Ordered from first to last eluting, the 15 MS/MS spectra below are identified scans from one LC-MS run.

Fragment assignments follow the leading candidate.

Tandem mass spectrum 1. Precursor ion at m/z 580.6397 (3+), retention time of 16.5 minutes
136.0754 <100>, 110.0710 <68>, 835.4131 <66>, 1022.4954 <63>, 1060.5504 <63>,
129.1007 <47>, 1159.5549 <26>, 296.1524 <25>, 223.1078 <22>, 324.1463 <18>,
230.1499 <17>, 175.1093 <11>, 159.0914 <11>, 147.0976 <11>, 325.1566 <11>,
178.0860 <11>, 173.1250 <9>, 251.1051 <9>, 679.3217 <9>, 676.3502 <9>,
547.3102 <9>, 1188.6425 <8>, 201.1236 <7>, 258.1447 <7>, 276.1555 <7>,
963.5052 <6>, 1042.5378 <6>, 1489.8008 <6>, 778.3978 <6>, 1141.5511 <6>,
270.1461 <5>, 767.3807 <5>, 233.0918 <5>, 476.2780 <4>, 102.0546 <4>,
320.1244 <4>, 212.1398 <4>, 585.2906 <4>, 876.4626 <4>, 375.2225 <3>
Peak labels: 276.16 = y(2), 375.22 = y(3), 476.28 = y(4), 547.31 = y(5), 676.35 = y(6), 876.46 = y(8), 963.51 = y(9), 1060.55 = y(10), 1188.64 = y(11), 1489.80 = y(14), 251.11 = b(2), 129.10 = y(1)-H2O, 258.14 = y(2)-H2O, 1042.54 = y(10)-H2O, 233.09 = b(2)-H2O, 320.12 = b(3)-H2O, 223.11 = a(2), 585.29 = internal-PSSLEA, 102.05 = E immonium, 136.08 = Y immonium
Leading candidate: YSSLTKPSSLEATVEK [99%]
Mods: none | Theoretical neutral mass: 1738.8989 Da | Intensity explained: 46%

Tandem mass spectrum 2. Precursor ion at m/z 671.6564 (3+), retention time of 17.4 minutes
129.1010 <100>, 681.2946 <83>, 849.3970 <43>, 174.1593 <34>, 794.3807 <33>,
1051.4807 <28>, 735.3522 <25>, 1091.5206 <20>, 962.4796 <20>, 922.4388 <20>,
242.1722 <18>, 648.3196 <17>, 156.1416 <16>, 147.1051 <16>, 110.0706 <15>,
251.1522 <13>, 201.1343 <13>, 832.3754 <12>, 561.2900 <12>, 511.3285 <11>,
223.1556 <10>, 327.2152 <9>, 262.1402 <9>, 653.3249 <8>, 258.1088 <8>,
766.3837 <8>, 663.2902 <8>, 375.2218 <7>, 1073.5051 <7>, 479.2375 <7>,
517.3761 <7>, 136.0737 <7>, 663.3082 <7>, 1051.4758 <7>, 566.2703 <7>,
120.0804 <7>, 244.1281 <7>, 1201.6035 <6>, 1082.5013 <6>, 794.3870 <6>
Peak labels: 262.14 = y(2), 375.22 = y(3), 561.29 = y(5), 648.32 = y(6), 735.35 = y(7), 849.40 = y(8), 962.48 = y(9), 1091.52 = y(10), 251.15 = b(2), 479.24 = b(5), 566.27 = b(6), 681.29 = b(7), 794.38 = b(8), 922.44 = b(9), 1051.48 = b(10), 129.10 = y(1)-H2O, 244.13 = y(2)-H2O, 832.38 = y(8)-NH3, 1073.51 = y(10)-H2O, 663.29 = b(7)-H2O, 223.16 = a(2), 766.38 = a(8), 258.11 = internal-QE, 110.07 = H immonium
Leading candidate: HIGGNSDLQELNSSGELDK [99%]
Mods: none | Theoretical neutral mass: 2011.9447 Da | Intensity explained: 74%

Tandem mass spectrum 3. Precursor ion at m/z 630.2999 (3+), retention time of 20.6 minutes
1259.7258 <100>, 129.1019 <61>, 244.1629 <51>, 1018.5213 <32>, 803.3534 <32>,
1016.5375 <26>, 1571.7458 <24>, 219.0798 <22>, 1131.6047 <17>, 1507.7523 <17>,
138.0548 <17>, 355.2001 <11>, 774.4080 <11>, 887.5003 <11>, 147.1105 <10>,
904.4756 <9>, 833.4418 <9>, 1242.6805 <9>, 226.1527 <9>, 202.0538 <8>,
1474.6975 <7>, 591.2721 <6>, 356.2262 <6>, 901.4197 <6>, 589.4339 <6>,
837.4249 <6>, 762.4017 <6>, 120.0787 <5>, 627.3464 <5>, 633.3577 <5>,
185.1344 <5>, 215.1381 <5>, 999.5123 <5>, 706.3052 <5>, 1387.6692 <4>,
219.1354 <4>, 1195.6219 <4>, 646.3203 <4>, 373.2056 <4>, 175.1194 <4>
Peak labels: 175.12 = y(1), 901.42 = y(7), 1387.67 = y(13), 1474.70 = y(14), 1571.75 = y(15), 219.08 = b(2), 837.42 = y(7)-CH4SO, 1507.75 = y(15)-CH4SO
Leading candidate: AM(+15.99)VPSGASTGIHEALEM(+15.99)R [90%]
Mods: oxidation on M2 and oxidation on M17 | Theoretical neutral mass: 1887.8819 Da | Intensity explained: 15%
Likely co-fragmented peptide: KLNAAEFIEPK (2+, m/z 630.35): 373.21 = y(3), 627.35 = b(6), 633.36 = y(5), 762.40 = y(6), 833.44 = y(7), 887.50 = b(8), 904.48 = y(8), 1016.54 = b(9), 1018.52 = y(9), 1131.60 = y(10)

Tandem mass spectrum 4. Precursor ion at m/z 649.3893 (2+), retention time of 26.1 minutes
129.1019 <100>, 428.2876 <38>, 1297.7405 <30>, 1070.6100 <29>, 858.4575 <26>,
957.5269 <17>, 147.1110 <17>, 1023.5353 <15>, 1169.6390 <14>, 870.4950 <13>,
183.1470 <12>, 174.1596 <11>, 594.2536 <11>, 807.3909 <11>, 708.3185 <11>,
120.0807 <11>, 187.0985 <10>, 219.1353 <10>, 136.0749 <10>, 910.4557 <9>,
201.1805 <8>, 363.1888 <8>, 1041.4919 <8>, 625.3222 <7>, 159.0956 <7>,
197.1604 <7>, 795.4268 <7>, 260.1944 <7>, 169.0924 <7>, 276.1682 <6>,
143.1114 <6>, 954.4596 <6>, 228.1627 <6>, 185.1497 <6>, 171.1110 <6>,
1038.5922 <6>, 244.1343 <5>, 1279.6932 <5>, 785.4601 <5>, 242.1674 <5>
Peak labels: 147.11 = y(1), 260.19 = y(2), 428.29 = y(4), 858.46 = y(8), 957.53 = y(9), 1070.61 = y(10), 870.50 = b(8), 1038.59 = b(10), 129.10 = y(1)-H2O
Leading candidate: KVLVSLDDPALK [99%]
Mods: none | Theoretical neutral mass: 1296.7653 Da | Intensity explained: 47%
Likely co-fragmented peptide: KFLDGIYVSEK (2+, m/z 649.85): 363.19 = y(3), 625.32 = y(5), 795.43 = y(7), 910.46 = y(8), 1023.54 = y(9)

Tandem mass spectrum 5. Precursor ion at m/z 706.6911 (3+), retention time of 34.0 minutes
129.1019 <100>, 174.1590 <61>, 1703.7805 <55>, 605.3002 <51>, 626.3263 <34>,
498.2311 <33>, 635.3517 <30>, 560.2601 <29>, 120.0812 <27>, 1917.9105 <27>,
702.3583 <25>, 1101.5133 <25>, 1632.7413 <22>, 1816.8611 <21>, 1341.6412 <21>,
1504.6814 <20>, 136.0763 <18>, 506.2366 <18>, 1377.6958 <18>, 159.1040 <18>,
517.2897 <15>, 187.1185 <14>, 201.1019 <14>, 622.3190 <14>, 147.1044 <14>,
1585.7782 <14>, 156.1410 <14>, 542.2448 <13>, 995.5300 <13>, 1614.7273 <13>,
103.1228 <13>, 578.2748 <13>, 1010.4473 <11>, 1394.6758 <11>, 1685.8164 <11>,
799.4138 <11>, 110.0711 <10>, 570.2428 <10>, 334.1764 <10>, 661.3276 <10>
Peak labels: 622.32 = y(5), 1010.45 = y(9), 506.24 = b(4), 605.30 = b(5), 702.36 = b(6), 799.41 = b(7), 995.53 = b(9), 129.10 = y(1)-H2O, 661.33 = b(12)-NH3++, 120.08 = F immonium, 136.08 = Y immonium
Leading candidate: RSFDVPPPVIDDASPYSQK [90%]
Mods: none | Theoretical neutral mass: 2117.0429 Da | Intensity explained: 33%

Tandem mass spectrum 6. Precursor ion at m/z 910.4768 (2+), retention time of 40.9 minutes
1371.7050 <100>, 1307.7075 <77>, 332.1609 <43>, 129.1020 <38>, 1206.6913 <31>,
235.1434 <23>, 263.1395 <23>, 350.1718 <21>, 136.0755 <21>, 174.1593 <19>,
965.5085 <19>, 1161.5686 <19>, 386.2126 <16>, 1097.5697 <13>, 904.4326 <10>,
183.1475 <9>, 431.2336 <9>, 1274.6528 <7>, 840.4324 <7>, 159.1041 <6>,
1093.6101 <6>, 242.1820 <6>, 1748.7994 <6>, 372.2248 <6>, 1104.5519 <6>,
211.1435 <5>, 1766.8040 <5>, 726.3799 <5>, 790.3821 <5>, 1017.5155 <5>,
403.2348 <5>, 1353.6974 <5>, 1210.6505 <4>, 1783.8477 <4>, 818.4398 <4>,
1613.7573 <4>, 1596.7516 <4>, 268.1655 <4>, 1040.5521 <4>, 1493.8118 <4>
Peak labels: 386.21 = y(3), 790.38 = y(7), 904.43 = y(8), 1017.52 = y(9), 1104.55 = y(10), 1161.57 = y(11), 1274.65 = y(12), 1371.71 = y(13), 263.14 = b(2), 350.17 = b(3), 840.43 = y(8)-CH4SO, 1040.55 = y(10)-CH4SO, 1097.57 = y(11)-CH4SO, 1210.65 = y(12)-CH4SO, 1307.71 = y(13)-CH4SO, 1353.70 = y(13)-H2O, 1493.81 = y(15)-CH4SO, 332.16 = b(3)-H2O, 431.23 = b(4)-H2O, 235.14 = a(2), 183.15 = internal-PL-CO, 211.14 = internal-PL, 268.17 = internal-PLG, 136.08 = Y immonium
Leading candidate: YVSVPLGSINSM(+15.99)GLPNR [99%]
Mods: oxidation on M12 | Theoretical neutral mass: 1818.9298 Da | Intensity explained: 72%

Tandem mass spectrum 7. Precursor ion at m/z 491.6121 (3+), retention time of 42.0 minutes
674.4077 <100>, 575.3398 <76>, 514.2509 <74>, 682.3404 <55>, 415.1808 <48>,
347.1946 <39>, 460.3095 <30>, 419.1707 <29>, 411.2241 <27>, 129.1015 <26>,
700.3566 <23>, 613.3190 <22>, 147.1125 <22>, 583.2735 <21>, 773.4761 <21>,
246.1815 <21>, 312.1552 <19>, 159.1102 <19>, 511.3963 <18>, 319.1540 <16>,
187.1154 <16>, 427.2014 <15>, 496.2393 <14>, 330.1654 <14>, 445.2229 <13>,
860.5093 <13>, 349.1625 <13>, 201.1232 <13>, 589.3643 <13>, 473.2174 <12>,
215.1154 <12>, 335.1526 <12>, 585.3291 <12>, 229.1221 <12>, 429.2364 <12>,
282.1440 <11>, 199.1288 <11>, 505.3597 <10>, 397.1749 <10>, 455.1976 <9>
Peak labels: 147.11 = y(1), 246.18 = y(2), 460.31 = y(4), 575.34 = y(5), 674.41 = y(6), 773.48 = y(7), 860.51 = y(8), 514.25 = b(5), 613.32 = b(6), 700.36 = b(7), 129.10 = y(1)-H2O, 496.24 = b(5)-H2O, 682.34 = b(7)-H2O, 201.12 = internal-TV, 312.16 = internal-DLT-H2O, 330.17 = internal-DLT, 415.18 = internal-PTTD, 429.24 = internal-VDLT
Leading candidate: VPTTDVSVVDLTVK [98%]
Mods: none | Theoretical neutral mass: 1471.8134 Da | Intensity explained: 63%

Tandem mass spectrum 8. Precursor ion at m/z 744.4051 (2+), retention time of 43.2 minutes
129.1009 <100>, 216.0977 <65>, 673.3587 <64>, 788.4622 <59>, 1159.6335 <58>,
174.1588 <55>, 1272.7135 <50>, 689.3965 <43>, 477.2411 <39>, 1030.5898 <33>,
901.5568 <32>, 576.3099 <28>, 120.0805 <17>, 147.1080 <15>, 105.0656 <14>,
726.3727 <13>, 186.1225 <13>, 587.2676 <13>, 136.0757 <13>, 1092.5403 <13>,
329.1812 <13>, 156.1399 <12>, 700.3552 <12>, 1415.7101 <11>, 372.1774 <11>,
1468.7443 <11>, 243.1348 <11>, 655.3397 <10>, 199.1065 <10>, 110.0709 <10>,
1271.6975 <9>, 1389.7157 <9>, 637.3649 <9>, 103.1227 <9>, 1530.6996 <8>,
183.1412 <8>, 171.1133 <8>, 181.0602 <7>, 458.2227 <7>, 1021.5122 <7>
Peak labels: 477.24 = y(5), 576.31 = y(6), 689.40 = y(7), 788.46 = y(8), 901.56 = y(9), 1030.59 = y(10), 1159.63 = y(11), 1272.71 = y(12), 216.10 = b(2), 329.18 = b(3), 458.22 = b(4), 587.27 = b(5), 700.36 = b(6), 243.13 = internal-IE, 372.18 = internal-IEE
Leading candidate: SQIEEIVLVGGSTR [99%]
Mods: none | Theoretical neutral mass: 1486.7991 Da | Intensity explained: 51%

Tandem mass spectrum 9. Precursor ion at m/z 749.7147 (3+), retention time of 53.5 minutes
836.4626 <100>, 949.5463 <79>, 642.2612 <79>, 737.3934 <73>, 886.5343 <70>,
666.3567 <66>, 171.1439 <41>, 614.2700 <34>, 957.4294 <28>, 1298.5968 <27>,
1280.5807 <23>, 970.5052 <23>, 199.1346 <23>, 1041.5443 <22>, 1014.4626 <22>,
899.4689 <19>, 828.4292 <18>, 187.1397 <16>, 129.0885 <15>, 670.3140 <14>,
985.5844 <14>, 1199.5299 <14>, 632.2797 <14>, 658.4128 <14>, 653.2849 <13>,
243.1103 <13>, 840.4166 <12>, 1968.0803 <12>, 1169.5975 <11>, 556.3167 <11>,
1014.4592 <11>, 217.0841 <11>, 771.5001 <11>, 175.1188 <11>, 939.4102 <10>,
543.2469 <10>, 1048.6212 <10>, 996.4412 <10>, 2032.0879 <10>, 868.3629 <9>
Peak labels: 175.12 = y(1), 666.36 = y(6), 737.39 = y(7), 836.46 = y(8), 949.55 = y(9), 1048.62 = y(10), 243.11 = b(2), 670.31 = b(6), 957.43 = b(9), 1199.53 = b(12), 1298.60 = b(13), 653.28 = b(6)-NH3, 939.41 = b(9)-H2O, 996.44 = b(10)-H2O, 1280.58 = b(13)-H2O, 217.08 = internal-SE
Leading candidate: QNVEQASEAGANVIVAGTSVFR [90%]
Mods: none | Theoretical neutral mass: 2246.1291 Da | Intensity explained: 49%

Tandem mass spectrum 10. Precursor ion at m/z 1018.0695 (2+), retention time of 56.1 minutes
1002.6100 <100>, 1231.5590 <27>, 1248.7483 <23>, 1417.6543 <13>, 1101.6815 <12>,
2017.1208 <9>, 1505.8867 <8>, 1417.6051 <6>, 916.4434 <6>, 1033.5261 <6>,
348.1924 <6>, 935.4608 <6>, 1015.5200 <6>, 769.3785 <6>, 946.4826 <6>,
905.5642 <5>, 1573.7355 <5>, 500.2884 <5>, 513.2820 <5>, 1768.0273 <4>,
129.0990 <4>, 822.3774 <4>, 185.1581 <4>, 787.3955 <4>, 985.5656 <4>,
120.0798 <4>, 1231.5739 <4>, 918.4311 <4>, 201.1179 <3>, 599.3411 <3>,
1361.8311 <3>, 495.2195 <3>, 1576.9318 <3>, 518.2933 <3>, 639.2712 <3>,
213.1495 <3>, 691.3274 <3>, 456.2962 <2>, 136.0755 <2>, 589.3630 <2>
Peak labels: 456.30 = y(4), 905.56 = y(9), 1002.61 = y(10), 1101.68 = y(11), 1248.75 = y(12), 1361.83 = y(13), 1505.89 = y(15), 1576.93 = y(16), 787.40 = b(9), 1033.53 = b(11), 769.38 = b(9)-H2O, 1015.52 = b(11)-H2O, 120.08 = F immonium
Leading candidate: QTGATASGIFVPPPIAAPAIR [90%]
Mods: none | Theoretical neutral mass: 2034.1262 Da | Intensity explained: 55%

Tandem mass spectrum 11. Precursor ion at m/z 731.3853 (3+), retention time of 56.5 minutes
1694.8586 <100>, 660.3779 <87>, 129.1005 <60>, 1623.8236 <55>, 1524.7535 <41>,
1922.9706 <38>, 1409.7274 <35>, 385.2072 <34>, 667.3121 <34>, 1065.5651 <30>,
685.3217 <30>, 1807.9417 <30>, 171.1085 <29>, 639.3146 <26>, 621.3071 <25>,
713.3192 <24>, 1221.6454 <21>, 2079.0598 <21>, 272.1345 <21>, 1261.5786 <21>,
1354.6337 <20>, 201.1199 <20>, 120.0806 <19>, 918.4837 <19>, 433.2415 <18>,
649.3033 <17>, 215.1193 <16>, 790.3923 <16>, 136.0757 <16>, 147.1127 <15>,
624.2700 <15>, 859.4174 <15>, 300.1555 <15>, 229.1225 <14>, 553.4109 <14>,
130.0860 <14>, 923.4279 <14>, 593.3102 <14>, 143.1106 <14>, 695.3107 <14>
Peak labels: 147.11 = y(1), 433.24 = y(4), 790.39 = y(7), 918.48 = y(8), 1065.57 = y(9), 1221.65 = y(11), 1409.73 = y(13), 1524.75 = y(14), 1623.82 = y(15), 1694.86 = y(16), 1807.94 = y(17), 1922.97 = y(18), 2079.06 = y(20), 385.21 = b(4), 129.10 = y(1)-H2O, 130.09 = y(1)-NH3, 300.16 = internal-DIA, 120.08 = F immonium
Leading candidate: LGVDIAVDSTGVFKELDSAQK [99%]
Mods: none | Theoretical neutral mass: 2191.1372 Da | Intensity explained: 54%

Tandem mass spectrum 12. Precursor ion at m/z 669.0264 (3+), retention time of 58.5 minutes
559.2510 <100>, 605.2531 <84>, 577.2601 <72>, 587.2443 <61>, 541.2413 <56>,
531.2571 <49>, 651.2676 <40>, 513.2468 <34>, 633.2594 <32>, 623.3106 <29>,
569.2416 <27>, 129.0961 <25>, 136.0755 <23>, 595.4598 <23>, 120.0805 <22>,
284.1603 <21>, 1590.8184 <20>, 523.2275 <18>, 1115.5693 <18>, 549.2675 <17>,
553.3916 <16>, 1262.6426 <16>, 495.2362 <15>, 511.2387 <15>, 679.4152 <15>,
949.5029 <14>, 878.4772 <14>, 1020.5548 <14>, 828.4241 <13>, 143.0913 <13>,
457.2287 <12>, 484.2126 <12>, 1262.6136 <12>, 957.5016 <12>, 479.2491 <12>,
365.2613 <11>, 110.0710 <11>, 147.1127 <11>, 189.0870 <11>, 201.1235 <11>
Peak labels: 147.11 = y(1), 479.25 = y(5), 957.50 = y(9), 1115.57 = y(11), 1262.64 = y(12), 1590.82 = y(15), 189.09 = b(2), 623.31 = y(12)-NH3++, 284.16 = b(3)-H2O, 110.07 = H immonium, 120.08 = F immonium
Leading candidate: STLINTLFASHLIDSSTGK [90%]
Mods: none | Theoretical neutral mass: 2004.0528 Da | Intensity explained: 18%

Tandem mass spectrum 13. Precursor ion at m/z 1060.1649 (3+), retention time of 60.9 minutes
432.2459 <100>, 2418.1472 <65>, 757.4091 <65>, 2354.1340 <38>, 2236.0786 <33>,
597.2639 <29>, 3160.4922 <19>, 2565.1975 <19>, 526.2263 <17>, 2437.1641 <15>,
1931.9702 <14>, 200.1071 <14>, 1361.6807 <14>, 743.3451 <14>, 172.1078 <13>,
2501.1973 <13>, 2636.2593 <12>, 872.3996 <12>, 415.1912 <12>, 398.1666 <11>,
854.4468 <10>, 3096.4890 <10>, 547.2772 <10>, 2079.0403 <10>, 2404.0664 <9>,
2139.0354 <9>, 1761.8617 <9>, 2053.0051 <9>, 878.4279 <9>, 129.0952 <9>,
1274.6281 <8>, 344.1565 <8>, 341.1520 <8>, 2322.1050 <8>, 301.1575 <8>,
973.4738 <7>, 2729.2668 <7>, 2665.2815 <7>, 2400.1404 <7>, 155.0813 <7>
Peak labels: 432.25 = y(4), 547.28 = y(5), 757.41 = y(7), 973.47 = y(9), 1274.63 = y(12), 1361.68 = y(13), 2418.15 = y(21), 2565.20 = y(22), 2636.26 = y(23), 415.19 = b(5), 2354.13 = y(21)-CH4SO, 2400.14 = y(21)-H2O, 2501.20 = y(22)-CH4SO, 341.15 = b(4)-NH3, 398.17 = b(5)-NH3, 526.23 = b(6)-NH3, 597.26 = b(7)-NH3, 743.35 = b(8)-H2O, 2404.07 = b(22)-H2O, 2729.27 = b(25)-H2O, 172.11 = a(2), 344.16 = internal-TGGQ
Leading candidate: QATGGQAFPQM(+15.99)VFDHWSTLSTDPLDPSTK [90%]
Mods: oxidation on M11 | Theoretical neutral mass: 3177.4713 Da | Intensity explained: 70%

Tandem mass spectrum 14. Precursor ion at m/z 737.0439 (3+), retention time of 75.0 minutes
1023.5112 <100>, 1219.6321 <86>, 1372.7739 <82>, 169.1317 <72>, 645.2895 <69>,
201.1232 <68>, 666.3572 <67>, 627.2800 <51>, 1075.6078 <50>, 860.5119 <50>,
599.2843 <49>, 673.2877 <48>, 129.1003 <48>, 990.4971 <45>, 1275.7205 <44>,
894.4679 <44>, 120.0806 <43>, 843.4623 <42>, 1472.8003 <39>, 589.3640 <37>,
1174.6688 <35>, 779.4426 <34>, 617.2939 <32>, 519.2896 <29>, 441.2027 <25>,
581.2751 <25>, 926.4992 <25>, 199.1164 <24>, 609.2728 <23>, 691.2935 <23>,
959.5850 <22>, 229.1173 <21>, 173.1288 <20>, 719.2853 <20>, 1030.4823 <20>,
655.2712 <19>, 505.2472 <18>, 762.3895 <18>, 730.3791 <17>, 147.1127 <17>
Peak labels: 519.29 = y(5), 666.36 = y(6), 779.44 = y(7), 894.47 = y(8), 1023.51 = y(9), 1219.63 = y(11), 229.12 = b(2), 730.38 = b(6), 843.46 = b(7), 990.50 = b(8), 926.50 = b(8)-CH4SO, 201.12 = a(2), 505.25 = internal-PFLM(+15.99), 120.08 = F immonium
Leading candidate: DLEKPFLM(+15.99)PVEDIFSISGR [99%]
Mods: oxidation on M8 | Theoretical neutral mass: 2208.1137 Da | Intensity explained: 40%

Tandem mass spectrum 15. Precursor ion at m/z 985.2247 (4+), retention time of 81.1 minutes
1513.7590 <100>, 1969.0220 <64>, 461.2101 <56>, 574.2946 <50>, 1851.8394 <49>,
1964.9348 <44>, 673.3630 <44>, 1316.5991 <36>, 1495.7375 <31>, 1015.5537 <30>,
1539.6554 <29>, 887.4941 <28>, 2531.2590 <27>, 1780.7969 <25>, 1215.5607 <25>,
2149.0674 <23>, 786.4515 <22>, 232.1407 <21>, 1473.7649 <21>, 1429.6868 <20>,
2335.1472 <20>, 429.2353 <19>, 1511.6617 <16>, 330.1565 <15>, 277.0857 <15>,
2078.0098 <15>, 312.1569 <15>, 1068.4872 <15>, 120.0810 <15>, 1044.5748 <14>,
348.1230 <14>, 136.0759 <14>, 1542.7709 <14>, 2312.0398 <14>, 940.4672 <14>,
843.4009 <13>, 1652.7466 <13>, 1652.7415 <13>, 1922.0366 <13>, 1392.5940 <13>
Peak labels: 232.14 = y(2), 461.21 = y(5), 574.29 = y(6), 673.36 = y(7), 786.45 = y(8), 887.49 = y(9), 1015.55 = y(11), 1513.76 = y(16), 1392.59 = b(11), 1539.66 = b(12), 1652.74 = b(13), 1780.80 = b(14), 1851.84 = b(15), 1964.93 = b(16), 2312.04 = b(19), 1495.74 = y(16)-H2O, 1511.66 = a(12), 277.09 = internal-M(+15.99)E, 348.12 = internal-M(+15.99)EA, 120.08 = F immonium, 136.08 = Y immonium
Leading candidate: VFM(+15.99)EQPHYTENFIQAIM(+15.99)EAIPEGSQGATLVIGGDGR [90%]
Mods: oxidation on M3 and oxidation on M17 | Theoretical neutral mass: 3936.8662 Da | Intensity explained: 62%

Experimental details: Digestion protease: trypsin.